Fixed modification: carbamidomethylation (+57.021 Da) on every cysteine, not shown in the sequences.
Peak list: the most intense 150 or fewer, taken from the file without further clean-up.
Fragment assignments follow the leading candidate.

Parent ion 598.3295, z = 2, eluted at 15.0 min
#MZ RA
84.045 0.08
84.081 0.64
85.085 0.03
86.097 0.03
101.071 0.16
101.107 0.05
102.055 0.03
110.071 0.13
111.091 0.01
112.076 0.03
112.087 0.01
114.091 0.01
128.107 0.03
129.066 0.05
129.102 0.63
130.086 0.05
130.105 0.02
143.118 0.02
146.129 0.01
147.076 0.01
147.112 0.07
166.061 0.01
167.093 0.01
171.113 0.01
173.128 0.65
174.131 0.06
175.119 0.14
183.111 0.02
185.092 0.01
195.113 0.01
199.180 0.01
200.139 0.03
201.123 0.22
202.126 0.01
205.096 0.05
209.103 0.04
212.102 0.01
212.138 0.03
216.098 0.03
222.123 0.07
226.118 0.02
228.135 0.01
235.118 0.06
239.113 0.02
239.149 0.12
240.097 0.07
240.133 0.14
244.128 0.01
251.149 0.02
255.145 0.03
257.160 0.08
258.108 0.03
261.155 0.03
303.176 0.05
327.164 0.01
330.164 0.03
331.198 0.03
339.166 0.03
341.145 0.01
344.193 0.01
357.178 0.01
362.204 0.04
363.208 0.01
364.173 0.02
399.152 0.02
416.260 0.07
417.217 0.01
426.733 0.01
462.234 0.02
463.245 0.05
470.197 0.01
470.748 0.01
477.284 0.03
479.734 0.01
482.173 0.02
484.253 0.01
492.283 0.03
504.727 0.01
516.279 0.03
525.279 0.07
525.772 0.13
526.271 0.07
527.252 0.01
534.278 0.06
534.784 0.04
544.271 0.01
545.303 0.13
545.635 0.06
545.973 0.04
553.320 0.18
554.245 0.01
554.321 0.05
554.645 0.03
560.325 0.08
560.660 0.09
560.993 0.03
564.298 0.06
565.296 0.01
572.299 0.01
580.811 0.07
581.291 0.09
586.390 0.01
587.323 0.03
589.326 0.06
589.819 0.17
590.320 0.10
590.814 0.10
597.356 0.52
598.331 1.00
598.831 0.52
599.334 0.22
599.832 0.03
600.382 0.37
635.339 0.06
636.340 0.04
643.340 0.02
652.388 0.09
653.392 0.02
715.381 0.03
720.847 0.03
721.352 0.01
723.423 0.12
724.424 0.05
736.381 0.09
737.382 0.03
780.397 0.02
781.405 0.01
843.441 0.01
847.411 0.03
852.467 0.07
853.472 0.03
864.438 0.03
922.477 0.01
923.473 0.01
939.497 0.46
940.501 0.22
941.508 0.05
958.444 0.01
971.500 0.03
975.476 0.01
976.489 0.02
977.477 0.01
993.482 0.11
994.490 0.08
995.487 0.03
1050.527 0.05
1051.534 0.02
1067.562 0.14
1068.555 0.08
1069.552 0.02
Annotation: 175.119 y1, 303.176 y2, 416.260 y3, 553.320 y4, 652.388 y5, 723.423 y6, 852.467 y7, 426.733 y7²⁺, 939.497 y8, 1067.562 y9, 534.278 y9²⁺, 257.160 b2, 344.193 b3, 544.271 b5, 643.340 b6, 780.397 b7, 922.477 y8-NH3, 1050.527 y9-NH3, 525.279 y9-H2O²⁺, 525.772 y9-NH3²⁺, 239.149 b2-H2O, 240.133 b2-NH3, 327.164 b3-NH3, 101.107 a1, 516.279 a5, 589.326 prec-H2O²⁺, 589.819 prec-NH3²⁺, 598.331 prec²⁺, 84.045 imm(E-H2O), 84.081 imm(K-NH3), 86.097 imm(L/I), 101.071 imm(Q), 102.055 imm(E), 110.071 imm(H), 112.087 imm(R-NH3), 85.085 imm(K-NH3)+i, 526.271 y9-NH3²⁺+i, 534.784 y9²⁺+i, 554.321 y4+i, 590.320 prec-NH3²⁺+i, 598.831 prec²⁺+i, 599.334 prec²⁺+2i, 599.832 prec²⁺+3i, 653.392 y5+i, 724.424 y6+i, 781.405 b7+i, 853.472 y7+i, 923.473 y8-NH3+i, 940.501 y8+i, 941.508 y8+2i, 1051.534 y9-NH3+i
Top hit: KQSEAVHLQR
Reliability: 99%
Modified residues: none | Chemical formula: C50H86N18O16 | Mass error: -2.1 ppm | Bond coverage: 9 of 9 | Protein: Midasin (MDN1, Q9NU22) | Position in protein: 636-645 | Species: Homo sapiens | Observed mass: 1194.644 Da | Order taken from the database: none

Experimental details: The sample derives from Homo sapiens. The peptides come from proteins digested with trypsin. Fragmentation type: HCD.